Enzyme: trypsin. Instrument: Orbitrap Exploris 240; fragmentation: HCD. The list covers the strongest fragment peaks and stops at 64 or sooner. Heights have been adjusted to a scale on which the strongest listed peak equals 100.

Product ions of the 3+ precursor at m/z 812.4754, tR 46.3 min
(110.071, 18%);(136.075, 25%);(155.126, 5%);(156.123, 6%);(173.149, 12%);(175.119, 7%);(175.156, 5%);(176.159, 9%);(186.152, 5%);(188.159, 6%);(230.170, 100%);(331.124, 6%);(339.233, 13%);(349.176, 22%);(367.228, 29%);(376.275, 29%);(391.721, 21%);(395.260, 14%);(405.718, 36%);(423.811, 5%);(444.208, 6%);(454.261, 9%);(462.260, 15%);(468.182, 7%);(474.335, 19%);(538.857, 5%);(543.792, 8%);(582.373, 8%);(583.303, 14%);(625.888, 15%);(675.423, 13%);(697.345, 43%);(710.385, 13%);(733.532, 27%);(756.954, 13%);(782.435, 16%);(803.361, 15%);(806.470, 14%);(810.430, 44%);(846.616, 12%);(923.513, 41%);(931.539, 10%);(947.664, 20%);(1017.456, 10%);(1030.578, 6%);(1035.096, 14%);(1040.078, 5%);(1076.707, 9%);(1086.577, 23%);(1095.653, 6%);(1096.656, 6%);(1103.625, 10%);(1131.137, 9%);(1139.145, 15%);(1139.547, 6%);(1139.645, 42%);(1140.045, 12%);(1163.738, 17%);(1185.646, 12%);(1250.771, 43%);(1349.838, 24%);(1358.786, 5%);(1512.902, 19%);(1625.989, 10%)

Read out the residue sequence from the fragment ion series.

The precursor ion (m/z 812.4754, charge 3+) has a neutral mass of 2434.404 Da.

Take water plus a proton (19.018) as the start and read the y series from the C-terminus:
y1 376.275: +357.257 = K(+229.16)
y2 733.532: +357.257 = K(+229.16)
y3 846.616: +113.084 = L/I
y4 947.664: +101.048 = T
y5 1076.707: +129.043 = E
y6 1163.738: +87.031 = S
y7 1250.771: +87.033 = S
y8 1349.838: +99.067 = V
y9 1512.902: +163.064 = Y
y10 1625.989: +113.087 = L/I
Mass difference, last y ion to MH+: 809.42 = a stretch that the mass alone does not identify

b ions in order from the N-terminus, measured from a proton (1.007):
b1 367.228: +366.221 = H with the terminal +229.16
b2 454.261: +87.033 = S
b3 583.303: +129.042 = E
b4 697.345: +114.042 = N
b5 810.430: +113.085 = L/I
b6 923.513: +113.083 = L/I
b7 1086.577: +163.064 = Y
b8 1185.646: +99.069 = V

Peptide: [+229.1629]-HSENILYVSSETIK[+229.1629]K[+229.1629] | calculated mass: 2434.404 Da. The mass differences alone cannot distinguish L from I.

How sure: very high
Interpreted peaks: {"376.275": "y1", "733.532": "y2", "846.616": "y3", "423.811": "y3^2", "947.664": "y4", "474.335": "y4^2", "1076.707": "y5", "538.857": "y5^2", "1163.738": "y6", "582.373": "y6^2", "1250.771": "y7", "625.888": "y7^2", "1349.838": "y8", "675.423": "y8^2", "1512.902": "y9", "756.954": "y9^2", "1625.989": "y10", "1035.096": "y14^2", "367.228": "b1", "454.261": "b2", "583.303": "b3", "697.345": "b4", "349.176": "b4^2", "810.430": "b5", "405.718": "b5^2", "923.513": "b6", "462.260": "b6^2", "1086.577": "b7", "543.792": "b7^2", "1185.646": "b8", "1030.578": "b14^2", "339.233": "a1", "782.435": "a5", "806.470": "precursor-18^3", "331.124": "internal SEN", "444.208": "internal SENI", "110.071": "imm. H", "136.075": "imm. Y", "230.170": "cleaved tag"}